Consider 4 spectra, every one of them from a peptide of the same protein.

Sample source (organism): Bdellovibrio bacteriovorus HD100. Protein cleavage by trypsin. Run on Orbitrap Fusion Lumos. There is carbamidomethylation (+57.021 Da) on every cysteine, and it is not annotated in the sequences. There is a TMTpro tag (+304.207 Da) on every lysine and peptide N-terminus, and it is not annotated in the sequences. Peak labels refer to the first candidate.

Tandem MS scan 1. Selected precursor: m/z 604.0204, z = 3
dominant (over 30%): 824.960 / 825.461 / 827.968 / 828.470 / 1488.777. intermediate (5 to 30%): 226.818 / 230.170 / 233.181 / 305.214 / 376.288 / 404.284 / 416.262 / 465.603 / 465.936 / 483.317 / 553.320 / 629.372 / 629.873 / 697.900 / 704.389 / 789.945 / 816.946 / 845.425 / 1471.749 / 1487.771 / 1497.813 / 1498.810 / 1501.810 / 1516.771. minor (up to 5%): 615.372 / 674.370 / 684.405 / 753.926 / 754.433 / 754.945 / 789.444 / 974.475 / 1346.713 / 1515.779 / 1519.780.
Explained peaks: 416.26 = y3 +LQR | 553.32 = y4 +H | 845.43 = y6 +YE | 974.48 = y7 +E | 404.28 = b1 +V | 483.32 = b3²⁺ +KE | 629.37 = b5²⁺ +YE | 697.90 = b6²⁺ +H | 754.43 = b7²⁺ +L | 376.29 = a1 | 305.21 = cleaved tag | 629.87 = b5²⁺ iso1
Assignment: VKEYEHLQR, probability 99%

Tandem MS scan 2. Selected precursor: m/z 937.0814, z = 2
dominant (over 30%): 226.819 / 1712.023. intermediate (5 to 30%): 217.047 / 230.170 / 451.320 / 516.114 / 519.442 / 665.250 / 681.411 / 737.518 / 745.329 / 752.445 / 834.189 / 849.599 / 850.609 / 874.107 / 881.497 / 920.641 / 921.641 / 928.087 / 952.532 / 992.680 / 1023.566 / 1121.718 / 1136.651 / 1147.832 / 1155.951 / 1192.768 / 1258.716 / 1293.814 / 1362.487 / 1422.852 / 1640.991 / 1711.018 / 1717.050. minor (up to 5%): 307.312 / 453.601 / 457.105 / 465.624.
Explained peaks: 451.32 = y1 +K | 681.41 = y3 +TE | 752.45 = y4 +A | 881.50 = y5 +E | 952.53 = y6 +A | 1023.57 = y7 +A | 1136.65 = y8 +L | 737.52 = b1 +K | 850.61 = b2 +L | 921.64 = b3 +A | 992.68 = b4 +A | 1121.72 = b5 +E | 1192.77 = b6 +A | 1293.81 = b7 +T | 1422.85 = b8 +E | 928.09 = parent-H2O²⁺
Assignment: KLAAEATEK, probability 99%

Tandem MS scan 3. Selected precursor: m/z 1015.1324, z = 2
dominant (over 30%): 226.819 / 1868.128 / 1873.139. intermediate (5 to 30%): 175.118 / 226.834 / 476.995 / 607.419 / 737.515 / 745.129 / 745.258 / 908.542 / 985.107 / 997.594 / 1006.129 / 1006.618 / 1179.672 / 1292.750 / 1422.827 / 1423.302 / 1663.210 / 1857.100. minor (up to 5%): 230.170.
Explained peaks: 175.12 = y1 +R | 607.42 = y2 +K | 908.54 = y5 +ATE | 1179.67 = y8 +AAE | 1292.75 = y9 +L | 737.52 = b1 +K | 1422.83 = b8 | 1006.13 = parent-H2O²⁺ | 1006.62 = parent-NH3²⁺
Assignment: KLAAEATEKR, probability 99%

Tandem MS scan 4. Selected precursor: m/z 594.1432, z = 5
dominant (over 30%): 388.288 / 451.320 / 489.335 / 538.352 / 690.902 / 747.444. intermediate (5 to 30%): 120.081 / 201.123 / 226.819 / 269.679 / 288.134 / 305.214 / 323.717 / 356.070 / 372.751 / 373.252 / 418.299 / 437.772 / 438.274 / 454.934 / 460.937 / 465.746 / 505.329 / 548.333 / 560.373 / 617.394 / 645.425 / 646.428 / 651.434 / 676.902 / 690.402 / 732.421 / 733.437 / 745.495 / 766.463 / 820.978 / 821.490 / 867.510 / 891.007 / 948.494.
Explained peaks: 451.32 = y1 +K | 538.35 = y2 +S | 269.68 = y2²⁺ | 651.43 = y3 +I | 766.46 = y4 +D | 867.51 = y5 +T | 418.30 = b1 +L | 489.34 = b2 +A | 560.37 = b3 +A | 617.39 = b4 +G | 732.42 = b5 +D | 948.49 = b7 +TD | 690.90 = b8²⁺ +K | 747.44 = b9²⁺ +L | 820.98 = b10²⁺ +F | 891.01 = b12-H2O²⁺ | 201.12 = int TV | 548.33 = int DK | 120.08 = Imm-F | 305.21 = cleaved tag
Assignment: LAAGDTDKLFGTVTTTDISK, probability 99%

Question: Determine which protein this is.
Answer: Large ribosomal subunit protein bL9 (rplI, Q6MRP1).

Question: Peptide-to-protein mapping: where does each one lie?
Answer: KLAAEATEK (34-42), KLAAEATEKR (34-43), VKEYEHLQR (44-52), LAAGDTDKLFGTVTTTDISK (81-100).

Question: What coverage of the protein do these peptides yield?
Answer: They cover 39 of 147 residues (27%).